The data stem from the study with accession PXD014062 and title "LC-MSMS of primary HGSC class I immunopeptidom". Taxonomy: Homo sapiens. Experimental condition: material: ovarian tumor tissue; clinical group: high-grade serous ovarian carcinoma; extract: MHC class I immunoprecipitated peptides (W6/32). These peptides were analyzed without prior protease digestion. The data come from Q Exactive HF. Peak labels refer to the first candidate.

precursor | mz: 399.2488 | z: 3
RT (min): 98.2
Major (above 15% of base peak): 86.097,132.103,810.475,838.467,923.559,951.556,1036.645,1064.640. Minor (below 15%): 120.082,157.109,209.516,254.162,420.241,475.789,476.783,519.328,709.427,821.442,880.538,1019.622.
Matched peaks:
immonium L/I 86.10
y1 132.10
b2 254.16
b5 709.43
a6 810.48
b6-NH3 821.44
b6 838.47
a7 923.56
b7 951.56
a8 1036.65
b8 1064.64
Proposed peptide: RPWIRELIL
Match probability: 0.99
Modified residues: none | Elemental formula: C57H94N16O12 | Error: +0.7 ppm | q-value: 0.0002 | Protein: Adrenocortical dysplasia protein homolog (ACD, Q96AP0) | Taxon: Homo sapiens